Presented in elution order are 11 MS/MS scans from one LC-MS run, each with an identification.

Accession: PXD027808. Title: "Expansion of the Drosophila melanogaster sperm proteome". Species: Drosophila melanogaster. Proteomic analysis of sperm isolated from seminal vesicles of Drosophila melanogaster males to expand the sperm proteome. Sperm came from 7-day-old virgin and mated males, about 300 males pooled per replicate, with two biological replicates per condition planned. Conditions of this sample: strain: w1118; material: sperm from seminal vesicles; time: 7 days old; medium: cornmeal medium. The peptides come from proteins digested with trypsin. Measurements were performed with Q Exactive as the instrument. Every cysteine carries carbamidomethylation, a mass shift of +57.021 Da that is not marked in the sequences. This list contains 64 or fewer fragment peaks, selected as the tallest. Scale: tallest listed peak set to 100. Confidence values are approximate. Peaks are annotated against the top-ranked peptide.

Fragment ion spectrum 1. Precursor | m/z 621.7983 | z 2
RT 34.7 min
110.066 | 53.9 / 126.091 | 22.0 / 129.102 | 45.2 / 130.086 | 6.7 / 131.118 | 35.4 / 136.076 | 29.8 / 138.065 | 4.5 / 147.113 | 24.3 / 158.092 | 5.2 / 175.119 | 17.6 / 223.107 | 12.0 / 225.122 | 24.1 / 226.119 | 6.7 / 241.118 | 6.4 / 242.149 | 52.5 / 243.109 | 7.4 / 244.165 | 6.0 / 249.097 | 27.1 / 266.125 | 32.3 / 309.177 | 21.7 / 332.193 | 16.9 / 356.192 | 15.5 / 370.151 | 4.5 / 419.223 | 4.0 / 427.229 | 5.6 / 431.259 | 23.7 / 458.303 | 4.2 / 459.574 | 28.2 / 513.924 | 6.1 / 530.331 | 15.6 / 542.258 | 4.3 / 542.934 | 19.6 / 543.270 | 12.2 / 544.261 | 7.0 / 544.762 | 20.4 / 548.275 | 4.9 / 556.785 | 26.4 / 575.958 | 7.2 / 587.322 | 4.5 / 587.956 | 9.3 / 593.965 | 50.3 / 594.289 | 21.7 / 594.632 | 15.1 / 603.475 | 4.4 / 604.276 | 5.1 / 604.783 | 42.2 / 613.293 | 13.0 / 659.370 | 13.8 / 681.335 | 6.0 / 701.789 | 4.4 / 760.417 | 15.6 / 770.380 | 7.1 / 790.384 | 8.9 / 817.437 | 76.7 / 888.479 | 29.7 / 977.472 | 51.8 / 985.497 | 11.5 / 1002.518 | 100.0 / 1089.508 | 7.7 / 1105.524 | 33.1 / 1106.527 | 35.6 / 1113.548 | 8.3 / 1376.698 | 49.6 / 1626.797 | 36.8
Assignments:
175.119: y1 +R
458.303: y4 +VLA
817.437: y7 +TEE
977.472: y8 +C
1105.524: y9 +Q
266.125: b2 +HQ
158.092: y1-NH3
544.261: y9-H2O^2
544.762: y9-NH3^2
249.097: b2-NH3
613.293: precursor-NH3^2
1106.527: y9 isotope
Putative peptide: HQCTEEVLAR (confidence 99%)
Mods: only the fixed ones
Theoretical neutral mass: 1241.5823 Da
Cleavages seen: 5 of 9
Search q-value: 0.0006
Apparently also in the isolation window: IQNAGTEVVNAK (2+, m/z 622.34): y1 147.113, b2 242.149, y3 332.193, b3 356.192, b4 427.229, y4 431.259, y5 530.331, y6 659.370, y7 760.417, y9 888.479, y10 1002.518

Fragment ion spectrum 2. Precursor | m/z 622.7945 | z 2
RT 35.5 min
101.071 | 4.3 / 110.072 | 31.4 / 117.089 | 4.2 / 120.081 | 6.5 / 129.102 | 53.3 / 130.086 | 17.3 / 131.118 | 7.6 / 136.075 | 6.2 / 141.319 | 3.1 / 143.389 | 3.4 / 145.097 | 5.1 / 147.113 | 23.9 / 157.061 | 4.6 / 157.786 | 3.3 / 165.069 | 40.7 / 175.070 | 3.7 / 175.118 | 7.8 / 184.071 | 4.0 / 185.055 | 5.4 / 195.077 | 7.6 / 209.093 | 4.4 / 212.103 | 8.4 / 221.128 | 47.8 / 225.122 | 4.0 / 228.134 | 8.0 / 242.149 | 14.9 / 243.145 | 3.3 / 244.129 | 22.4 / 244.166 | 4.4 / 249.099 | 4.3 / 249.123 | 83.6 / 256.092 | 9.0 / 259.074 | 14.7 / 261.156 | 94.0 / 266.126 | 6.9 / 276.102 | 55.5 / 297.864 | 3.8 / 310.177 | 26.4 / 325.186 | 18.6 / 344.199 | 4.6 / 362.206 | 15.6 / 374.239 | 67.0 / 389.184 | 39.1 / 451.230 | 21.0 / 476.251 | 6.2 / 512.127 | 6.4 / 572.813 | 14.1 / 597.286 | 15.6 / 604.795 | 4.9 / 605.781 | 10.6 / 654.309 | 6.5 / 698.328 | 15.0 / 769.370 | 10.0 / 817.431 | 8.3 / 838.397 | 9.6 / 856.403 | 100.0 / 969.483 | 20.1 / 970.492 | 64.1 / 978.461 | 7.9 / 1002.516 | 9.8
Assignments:
147.113: y1 +K
310.177: y2 +Y
597.286: y5 +TGE
698.328: y6 +T
769.370: y7 +A
856.403: y8 +S
969.483: y9 +I
276.102: b2 +M(ox)Q
389.184: b3 +I
129.102: y1-H2O
130.086: y1-NH3
838.397: y8-H2O
212.103: b2-CH4SO
259.074: b2-NH3
325.186: b3-CH4SO
101.071: Imm-Q
136.075: Imm-Y
Putative peptide: M(ox)QISATTGEYK (confidence 99%)
Mods: oxidation on M1
Theoretical neutral mass: 1243.5755 Da
Cleavages seen: 7 of 10
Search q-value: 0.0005

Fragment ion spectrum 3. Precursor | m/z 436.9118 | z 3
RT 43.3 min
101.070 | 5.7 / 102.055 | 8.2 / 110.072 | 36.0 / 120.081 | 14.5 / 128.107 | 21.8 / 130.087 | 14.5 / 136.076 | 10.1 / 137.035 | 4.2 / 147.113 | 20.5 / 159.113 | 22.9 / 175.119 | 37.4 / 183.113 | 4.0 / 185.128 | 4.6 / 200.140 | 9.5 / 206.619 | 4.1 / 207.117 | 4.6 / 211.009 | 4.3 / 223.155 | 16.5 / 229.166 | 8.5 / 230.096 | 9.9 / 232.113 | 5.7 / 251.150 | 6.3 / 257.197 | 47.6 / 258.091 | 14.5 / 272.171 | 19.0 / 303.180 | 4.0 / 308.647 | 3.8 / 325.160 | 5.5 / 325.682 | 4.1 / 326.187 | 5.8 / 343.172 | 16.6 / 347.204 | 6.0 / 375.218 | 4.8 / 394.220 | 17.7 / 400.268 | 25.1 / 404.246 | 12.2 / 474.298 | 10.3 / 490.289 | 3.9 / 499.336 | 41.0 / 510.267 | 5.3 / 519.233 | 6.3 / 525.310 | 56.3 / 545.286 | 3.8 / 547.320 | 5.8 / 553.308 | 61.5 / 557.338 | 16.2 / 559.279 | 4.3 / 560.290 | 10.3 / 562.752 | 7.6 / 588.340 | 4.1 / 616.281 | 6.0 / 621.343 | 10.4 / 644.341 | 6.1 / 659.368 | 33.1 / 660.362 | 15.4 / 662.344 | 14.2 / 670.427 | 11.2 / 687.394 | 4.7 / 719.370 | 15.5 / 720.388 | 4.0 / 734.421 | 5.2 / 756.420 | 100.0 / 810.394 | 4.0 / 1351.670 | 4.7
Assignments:
175.119: y1 +R
272.171: y2 +P
400.268: y3 +K
499.336: y4 +V
659.368: y5 +C
756.420: y6 +P
343.172: b3 +ERG
553.308: b5 +PL
325.682: b6^2 +P
810.394: b7 +C
325.160: b3-H2O
102.055: a1
Putative peptide: ERGPLPCVKPR (confidence 99%)
Mods: only the fixed ones
Theoretical neutral mass: 1307.7132 Da
Cleavages seen: 7 of 10
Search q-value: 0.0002

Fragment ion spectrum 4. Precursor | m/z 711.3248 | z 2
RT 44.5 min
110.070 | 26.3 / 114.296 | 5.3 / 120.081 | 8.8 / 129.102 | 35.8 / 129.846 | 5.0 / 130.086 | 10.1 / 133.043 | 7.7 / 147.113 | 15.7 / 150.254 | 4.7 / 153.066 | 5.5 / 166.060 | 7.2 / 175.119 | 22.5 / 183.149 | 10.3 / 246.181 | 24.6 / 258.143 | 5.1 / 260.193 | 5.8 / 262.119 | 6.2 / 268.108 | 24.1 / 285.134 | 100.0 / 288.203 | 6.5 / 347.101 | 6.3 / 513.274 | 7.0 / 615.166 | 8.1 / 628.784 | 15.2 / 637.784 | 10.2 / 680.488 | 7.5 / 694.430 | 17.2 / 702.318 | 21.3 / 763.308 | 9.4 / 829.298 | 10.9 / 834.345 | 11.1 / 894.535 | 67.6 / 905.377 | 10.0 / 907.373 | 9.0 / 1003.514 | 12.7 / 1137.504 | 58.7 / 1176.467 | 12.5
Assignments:
147.113: y1 +K
246.181: y2 +V
1137.504: y10
637.784: y11^2 +H
285.134: b2 +FH
1176.467: b10
129.102: y1-H2O
130.086: y1-NH3
628.784: y11-H2O^2
702.318: precursor-H2O^2
347.101: int. CAD
110.070: Imm-H
120.081: Imm-F
133.043: Imm-C(cam)
Putative peptide: FHTDDITCADVK (confidence 90%)
Mods: only the fixed ones
Theoretical neutral mass: 1420.6293 Da
Cleavages seen: 4 of 11
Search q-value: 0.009

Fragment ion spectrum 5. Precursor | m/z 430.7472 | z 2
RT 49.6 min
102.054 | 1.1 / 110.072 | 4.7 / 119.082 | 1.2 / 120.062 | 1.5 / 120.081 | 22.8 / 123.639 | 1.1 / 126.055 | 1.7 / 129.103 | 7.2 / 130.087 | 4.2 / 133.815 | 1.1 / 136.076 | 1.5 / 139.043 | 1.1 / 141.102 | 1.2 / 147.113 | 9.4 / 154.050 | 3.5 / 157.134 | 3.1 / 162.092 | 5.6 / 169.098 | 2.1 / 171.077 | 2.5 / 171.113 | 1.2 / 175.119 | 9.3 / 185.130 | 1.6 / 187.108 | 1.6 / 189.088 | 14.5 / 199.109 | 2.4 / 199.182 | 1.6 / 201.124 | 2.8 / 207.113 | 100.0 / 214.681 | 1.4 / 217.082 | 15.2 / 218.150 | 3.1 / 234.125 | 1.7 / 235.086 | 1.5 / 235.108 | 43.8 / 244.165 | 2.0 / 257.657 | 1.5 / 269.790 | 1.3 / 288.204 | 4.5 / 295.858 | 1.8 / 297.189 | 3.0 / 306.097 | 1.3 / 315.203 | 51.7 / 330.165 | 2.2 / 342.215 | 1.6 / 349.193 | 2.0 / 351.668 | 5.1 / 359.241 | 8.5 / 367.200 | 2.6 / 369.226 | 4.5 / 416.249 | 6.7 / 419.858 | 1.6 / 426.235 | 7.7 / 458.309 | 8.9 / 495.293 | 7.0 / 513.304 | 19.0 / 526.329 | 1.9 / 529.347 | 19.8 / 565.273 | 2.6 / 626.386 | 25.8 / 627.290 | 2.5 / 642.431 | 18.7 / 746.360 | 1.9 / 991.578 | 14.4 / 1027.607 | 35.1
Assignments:
147.113: y1 +K
218.150: y2 +A
315.203: y3 +P
416.249: y4 +T
513.304: y5 +P
626.386: y6 +L
235.108: b2 +SF
129.103: y1-H2O
130.087: y1-NH3
201.124: y2-NH3
495.293: y5-H2O
207.113: a2
141.102: int. PA-CO
169.098: int. PA
171.113: int. PT-CO
199.109: int. PT
367.200: int. PTPA
120.081: Imm-F
Putative peptide: SFLPTPAK (confidence 99%)
Mods: none
Theoretical neutral mass: 859.4804 Da
Cleavages seen: 6 of 7
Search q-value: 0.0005
Apparently also in the isolation window: SELAVALR (2+, m/z 429.76): y1 175.119, b2 217.082, y2 288.204, b3 330.165, y3 359.241, y4 458.309, y5 529.347, y6 642.431

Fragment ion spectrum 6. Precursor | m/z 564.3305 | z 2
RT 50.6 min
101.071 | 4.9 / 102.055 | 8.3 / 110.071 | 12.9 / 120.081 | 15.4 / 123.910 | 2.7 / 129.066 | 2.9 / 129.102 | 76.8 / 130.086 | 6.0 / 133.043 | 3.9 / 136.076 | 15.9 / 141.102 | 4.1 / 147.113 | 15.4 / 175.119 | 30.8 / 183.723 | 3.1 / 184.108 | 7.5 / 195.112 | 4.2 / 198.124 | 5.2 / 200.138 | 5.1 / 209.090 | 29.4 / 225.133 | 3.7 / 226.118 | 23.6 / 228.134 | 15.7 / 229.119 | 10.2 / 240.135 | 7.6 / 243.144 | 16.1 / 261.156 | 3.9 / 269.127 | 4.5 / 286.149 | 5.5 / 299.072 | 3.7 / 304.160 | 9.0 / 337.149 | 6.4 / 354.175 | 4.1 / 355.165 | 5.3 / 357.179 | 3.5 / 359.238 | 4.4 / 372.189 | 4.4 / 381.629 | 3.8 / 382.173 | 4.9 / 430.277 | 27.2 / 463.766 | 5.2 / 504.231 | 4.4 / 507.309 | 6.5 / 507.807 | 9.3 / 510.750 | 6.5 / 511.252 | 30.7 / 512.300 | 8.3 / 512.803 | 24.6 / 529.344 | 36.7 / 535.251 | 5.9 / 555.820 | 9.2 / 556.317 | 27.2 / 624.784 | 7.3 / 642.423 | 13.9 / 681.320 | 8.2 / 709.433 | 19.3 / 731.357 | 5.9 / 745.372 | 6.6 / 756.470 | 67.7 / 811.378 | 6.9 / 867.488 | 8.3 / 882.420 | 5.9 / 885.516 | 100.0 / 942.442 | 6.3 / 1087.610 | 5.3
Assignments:
175.119: y1 +R
359.238: y3 +AL
430.277: y4 +A
529.344: y5 +V
642.423: y6 +L
756.470: y7 +N
885.516: y8 +E
507.309: y9^2 +K
243.144: b2 +NK
372.189: b3 +E
867.488: y8-H2O
225.133: b2-H2O
226.118: b2-NH3
354.175: b3-H2O
355.165: b3-NH3
555.820: precursor-NH3^2
200.138: int. NL-CO
228.134: int. NL
357.179: int. ENL
102.055: Imm-E
Putative peptide: NKENLVAALR (confidence 99%)
Mods: none
Theoretical neutral mass: 1126.6459 Da
Cleavages seen: 8 of 9
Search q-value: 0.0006

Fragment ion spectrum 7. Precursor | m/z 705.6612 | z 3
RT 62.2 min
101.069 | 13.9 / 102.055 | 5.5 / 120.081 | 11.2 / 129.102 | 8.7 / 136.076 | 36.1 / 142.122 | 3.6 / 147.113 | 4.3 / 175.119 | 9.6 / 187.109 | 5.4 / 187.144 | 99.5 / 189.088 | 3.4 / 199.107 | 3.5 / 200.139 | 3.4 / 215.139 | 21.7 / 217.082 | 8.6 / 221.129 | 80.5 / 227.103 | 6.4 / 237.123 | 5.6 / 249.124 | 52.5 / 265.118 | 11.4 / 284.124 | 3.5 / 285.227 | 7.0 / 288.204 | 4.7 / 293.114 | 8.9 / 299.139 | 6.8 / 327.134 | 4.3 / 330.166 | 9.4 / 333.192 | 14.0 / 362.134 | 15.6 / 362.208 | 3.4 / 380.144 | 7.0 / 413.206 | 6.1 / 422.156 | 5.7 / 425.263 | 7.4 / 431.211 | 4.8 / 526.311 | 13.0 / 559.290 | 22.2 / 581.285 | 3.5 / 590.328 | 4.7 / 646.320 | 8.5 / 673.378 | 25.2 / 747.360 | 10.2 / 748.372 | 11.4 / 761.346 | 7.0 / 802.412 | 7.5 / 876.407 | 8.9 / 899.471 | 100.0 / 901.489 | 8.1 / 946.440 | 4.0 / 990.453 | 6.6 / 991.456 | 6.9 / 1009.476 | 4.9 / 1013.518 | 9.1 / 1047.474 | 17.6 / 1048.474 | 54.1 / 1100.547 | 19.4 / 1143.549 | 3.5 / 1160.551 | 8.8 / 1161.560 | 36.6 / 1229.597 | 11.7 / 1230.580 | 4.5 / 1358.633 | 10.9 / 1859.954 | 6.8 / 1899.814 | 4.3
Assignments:
175.119: y1 +R
288.204: y2 +L
425.263: y3 +H
526.311: y4 +T
673.378: y5 +F
802.412: y6 +E
899.471: y7 +P
1013.518: y8 +N
1100.547: y9 +S
1229.597: y10 +E
1358.633: y11 +E
761.346: y12^2 +Y
215.139: b2 +TL
330.166: b3 +D
431.211: b4 +T
413.206: b4-H2O
187.144: a2
189.088: int. DT-CO
199.107: int. PE-CO
217.082: int. DT
227.103: int. PE
237.123: int. TY-CO
265.118: int. TY
293.114: int. YE
299.139: int. YY-CO
327.134: int. YY
362.134: int. DTY-H2O
380.144: int. DTY
422.156: int. YEE
102.055: Imm-E
120.081: Imm-F
136.076: Imm-Y
Putative peptide: TLDTYYEESNPEFTHLR (confidence 99%)
Mods: none
Theoretical neutral mass: 2113.9593 Da
Cleavages seen: 15 of 16
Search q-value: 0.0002
Apparently also in the isolation window: TFLGNETSPEWK (2+, m/z 704.84): y1 147.113, b2 249.124, y2 333.192, b3 362.208, y4 559.290, y5 646.320, y7 876.407, y8 990.453, y9 1047.474, y10 1160.551

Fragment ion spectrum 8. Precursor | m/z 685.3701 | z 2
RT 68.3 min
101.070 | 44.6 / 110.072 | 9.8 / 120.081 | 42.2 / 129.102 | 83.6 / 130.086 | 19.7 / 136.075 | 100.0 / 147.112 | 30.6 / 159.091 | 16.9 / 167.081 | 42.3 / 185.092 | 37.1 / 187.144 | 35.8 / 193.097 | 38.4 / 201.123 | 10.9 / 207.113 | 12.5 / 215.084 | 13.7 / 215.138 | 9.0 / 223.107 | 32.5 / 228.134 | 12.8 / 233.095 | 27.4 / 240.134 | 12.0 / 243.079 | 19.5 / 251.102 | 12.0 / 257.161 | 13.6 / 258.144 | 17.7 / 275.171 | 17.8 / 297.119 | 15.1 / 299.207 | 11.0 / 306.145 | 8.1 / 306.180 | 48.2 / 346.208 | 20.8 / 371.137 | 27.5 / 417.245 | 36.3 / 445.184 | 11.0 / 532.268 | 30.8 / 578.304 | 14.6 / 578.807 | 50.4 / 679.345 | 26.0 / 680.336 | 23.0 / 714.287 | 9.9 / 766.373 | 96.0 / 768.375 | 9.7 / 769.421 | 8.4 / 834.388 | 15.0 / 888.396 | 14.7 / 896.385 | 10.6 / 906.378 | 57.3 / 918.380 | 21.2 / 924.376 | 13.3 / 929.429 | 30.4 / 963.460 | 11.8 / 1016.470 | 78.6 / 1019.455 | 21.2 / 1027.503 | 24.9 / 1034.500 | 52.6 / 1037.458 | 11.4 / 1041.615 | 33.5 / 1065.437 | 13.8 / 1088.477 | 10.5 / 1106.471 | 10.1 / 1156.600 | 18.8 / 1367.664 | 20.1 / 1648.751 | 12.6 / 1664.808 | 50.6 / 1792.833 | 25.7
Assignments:
147.112: y1 +K
769.421: y7
1027.503: y9 +EE
578.304: y10^2 +K
215.138: b2 +TL
129.102: y1-H2O
130.086: y1-NH3
187.144: a2
120.081: Imm-F
Putative peptide: TLKEEGISAFFK (confidence 90%)
Mods: none
Theoretical neutral mass: 1368.7289 Da
Cleavages seen: 4 of 11
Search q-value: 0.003
Apparently also in the isolation window: AAYFGFYDTCR (2+, m/z 685.79): b3 306.145, y5 714.287, y7 918.380, y8 1065.437

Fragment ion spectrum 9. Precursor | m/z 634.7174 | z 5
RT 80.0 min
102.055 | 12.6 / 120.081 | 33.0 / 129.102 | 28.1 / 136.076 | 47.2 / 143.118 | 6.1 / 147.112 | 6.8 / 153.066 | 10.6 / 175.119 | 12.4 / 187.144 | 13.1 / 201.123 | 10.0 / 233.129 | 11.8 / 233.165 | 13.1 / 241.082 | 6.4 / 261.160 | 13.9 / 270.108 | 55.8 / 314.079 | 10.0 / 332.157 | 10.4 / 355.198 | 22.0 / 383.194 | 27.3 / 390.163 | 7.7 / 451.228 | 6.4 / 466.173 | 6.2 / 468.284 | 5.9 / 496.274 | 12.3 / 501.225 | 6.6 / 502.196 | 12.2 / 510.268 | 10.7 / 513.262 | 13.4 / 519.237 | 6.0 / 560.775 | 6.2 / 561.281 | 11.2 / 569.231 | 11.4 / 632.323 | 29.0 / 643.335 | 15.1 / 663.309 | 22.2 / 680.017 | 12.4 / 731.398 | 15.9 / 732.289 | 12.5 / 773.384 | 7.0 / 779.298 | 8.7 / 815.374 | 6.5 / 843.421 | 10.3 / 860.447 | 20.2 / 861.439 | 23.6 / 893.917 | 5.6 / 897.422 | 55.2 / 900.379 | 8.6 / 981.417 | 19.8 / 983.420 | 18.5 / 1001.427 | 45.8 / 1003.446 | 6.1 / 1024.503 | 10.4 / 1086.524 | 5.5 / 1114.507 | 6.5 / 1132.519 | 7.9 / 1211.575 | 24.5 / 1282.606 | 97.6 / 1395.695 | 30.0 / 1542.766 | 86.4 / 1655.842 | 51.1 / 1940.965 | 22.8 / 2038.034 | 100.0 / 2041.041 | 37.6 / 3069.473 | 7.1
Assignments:
175.119: y1 +R
451.228: y3 +FE
663.309: y5 +PD
332.157: y5^2
897.422: y7 +PH
513.262: y8^2 +K
1211.575: y10 +AD
1282.606: y11 +A
1395.695: y12 +I
1542.766: y13 +F
1655.842: y14 +I
1940.965: y17 +GDI
2038.034: y18 +P
680.017: y18^3
1132.519: b10
241.082: b2-H2O
569.231: b5-H2O
732.289: b6-H2O
900.379: b8-H2O
1001.427: b9-H2O
501.225: b9-H2O^2
1114.507: b10-H2O
102.055: a1
233.165: int. IF-CO
261.160: int. IF
270.108: int. PGD
383.194: int. IPGD
496.274: int. PGDII
120.081: Imm-F
136.076: Imm-Y
Putative peptide: EEGDRYPATIPGDIIFIAADKPHPDFER (confidence 90%)
Mods: none
Theoretical neutral mass: 3168.5516 Da
Cleavages seen: 12 of 27
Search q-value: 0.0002

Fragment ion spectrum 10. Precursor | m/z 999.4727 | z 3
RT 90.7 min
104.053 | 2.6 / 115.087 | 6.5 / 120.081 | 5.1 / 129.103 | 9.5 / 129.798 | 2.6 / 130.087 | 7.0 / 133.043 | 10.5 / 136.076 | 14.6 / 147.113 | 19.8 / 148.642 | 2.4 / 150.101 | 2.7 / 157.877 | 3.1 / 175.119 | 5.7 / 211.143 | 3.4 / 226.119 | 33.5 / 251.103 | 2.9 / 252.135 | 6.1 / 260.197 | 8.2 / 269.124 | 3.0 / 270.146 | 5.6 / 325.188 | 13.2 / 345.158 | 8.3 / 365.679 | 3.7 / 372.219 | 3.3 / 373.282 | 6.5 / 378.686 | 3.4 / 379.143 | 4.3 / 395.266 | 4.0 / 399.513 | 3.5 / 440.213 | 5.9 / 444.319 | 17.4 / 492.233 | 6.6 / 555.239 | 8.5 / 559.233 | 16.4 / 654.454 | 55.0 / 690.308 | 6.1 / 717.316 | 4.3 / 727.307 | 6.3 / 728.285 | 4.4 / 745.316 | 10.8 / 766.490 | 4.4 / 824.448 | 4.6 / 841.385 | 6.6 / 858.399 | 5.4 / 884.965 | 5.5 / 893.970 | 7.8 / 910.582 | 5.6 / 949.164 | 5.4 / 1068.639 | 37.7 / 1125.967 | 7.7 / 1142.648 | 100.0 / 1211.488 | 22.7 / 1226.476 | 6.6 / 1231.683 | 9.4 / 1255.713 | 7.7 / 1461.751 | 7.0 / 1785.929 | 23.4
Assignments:
147.113: y1 +K
260.197: y2 +L
373.282: y3 +L
444.319: y4 +A
654.454: y6 +PI
910.582: y8 +QQ
1068.639: y10 +GT
1231.683: y11 +Y
1461.751: y13 +DD
1785.929: y16 +PQV
345.158: b3 +IAC
492.233: b4 +F
1211.488: b10
129.103: y1-H2O
130.087: y1-NH3
884.965: y16-NH3^2
211.143: int. PI
226.119: int. PQ
325.188: int. PQV
379.143: int. ACF
395.266: int. PIAL
440.213: int. PQVD
555.239: int. PQVDD
104.053: Imm-M
120.081: Imm-F
133.043: Imm-C(cam)
136.076: Imm-Y
Putative peptide: IACFIDDMNMPQVDDYGTQQPIALLK (confidence 90%)
Mods: only the fixed ones
Theoretical neutral mass: 2995.4130 Da
Cleavages seen: 12 of 25
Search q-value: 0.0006

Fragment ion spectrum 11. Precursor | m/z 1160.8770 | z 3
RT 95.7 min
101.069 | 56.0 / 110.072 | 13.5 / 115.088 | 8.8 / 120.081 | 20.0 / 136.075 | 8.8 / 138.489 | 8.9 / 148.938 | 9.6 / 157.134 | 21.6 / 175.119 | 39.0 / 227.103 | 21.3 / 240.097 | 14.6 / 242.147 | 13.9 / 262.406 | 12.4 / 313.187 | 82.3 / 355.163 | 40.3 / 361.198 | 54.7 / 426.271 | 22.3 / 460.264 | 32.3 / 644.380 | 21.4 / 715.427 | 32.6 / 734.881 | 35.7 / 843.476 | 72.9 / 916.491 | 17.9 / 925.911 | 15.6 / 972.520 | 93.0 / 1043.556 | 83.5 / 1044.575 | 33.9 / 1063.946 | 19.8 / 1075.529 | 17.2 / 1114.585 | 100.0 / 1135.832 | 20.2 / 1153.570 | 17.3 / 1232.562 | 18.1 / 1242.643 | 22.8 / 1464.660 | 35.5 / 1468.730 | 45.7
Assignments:
175.119: y1 +R
361.198: y2 +W
460.264: y3 +V
644.380: y5 +LA
715.427: y6 +A
843.476: y8 +GA
972.520: y9 +E
1043.556: y10 +A
1114.585: y11 +A
1242.643: y12 +Q
1468.730: y14 +PE
734.881: y14^2
313.187: b3 +ALQ
426.271: b4 +L
157.134: a2
227.103: int. PE
242.147: int. LQ
101.069: Imm-Q
110.072: Imm-H
136.075: Imm-Y
Putative peptide: ALQLQGM(ox)YEVHVDSM(ox)DYPEQAAEGAALAVWR (confidence 90%)
Mods: oxidation on M7 and oxidation on M15
Theoretical neutral mass: 3479.6126 Da
Cleavages seen: 13 of 30
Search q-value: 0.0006